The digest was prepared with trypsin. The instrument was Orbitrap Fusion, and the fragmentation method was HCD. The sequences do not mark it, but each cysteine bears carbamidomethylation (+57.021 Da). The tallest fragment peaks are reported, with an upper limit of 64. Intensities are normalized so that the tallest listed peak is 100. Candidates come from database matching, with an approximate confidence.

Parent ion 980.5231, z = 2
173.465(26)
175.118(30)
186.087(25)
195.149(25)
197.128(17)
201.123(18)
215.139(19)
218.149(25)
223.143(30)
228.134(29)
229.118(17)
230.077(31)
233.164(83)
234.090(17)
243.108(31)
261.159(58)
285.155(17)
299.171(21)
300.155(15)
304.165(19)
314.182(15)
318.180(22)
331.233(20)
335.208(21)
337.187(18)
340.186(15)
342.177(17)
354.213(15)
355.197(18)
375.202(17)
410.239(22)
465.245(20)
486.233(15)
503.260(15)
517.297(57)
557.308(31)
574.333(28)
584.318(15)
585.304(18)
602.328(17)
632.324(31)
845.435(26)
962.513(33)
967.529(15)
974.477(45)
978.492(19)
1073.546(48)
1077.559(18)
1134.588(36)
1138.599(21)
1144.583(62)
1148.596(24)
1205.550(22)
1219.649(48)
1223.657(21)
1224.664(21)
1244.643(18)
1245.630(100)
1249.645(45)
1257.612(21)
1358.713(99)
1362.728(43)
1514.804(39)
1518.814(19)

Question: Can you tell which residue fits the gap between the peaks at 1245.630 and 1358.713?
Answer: With a residue mass of 113.084, leucine or isoleucine (L/I) matches the gap of 113.083.

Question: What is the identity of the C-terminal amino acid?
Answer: Lysine, K.

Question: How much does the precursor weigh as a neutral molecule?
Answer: (m/z − 1.00728) × 2 = 1959.032 Da.

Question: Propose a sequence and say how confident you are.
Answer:
1. FLGQGVLTAVENVN[Deamidated]GEIAK, probability 0.99

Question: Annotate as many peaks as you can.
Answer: 186.087 internal GQ | 197.128 internal LT-H2O | 201.123 y2-NH3 | 215.139 internal LT | 218.149 y2 | 229.118 internal VE | 233.164 a2 | 243.108 internal GQG | 261.159 b2 | 285.155 internal QGV | 299.171 internal LGQ | 300.155 internal AVE | 318.180 b3 | 331.233 y3 | 342.177 internal GQGV | 486.233 b5-NH3 | 503.260 b5 | 517.297 y5 | 574.333 a6 | 584.318 b6-H2O | 585.304 b6-NH3 | 602.328 b6 | 632.324 y6 | 845.435 y8 | 974.477 y9 | 1073.546 y10 | 1144.583 y11 | 1245.630 y12 | 1358.713 y13 | 1514.804 y15

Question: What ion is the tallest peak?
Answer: At m/z 1245.630: y12, corresponding to the last 12 residues (TAVENVNGEIAK), charge 1+.

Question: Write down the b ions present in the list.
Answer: b2, b3, b5 and b6.

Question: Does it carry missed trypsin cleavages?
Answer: There are none.

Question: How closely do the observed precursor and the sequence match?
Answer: By calculation the m/z is 980.5229, which means an error of +0.2 ppm.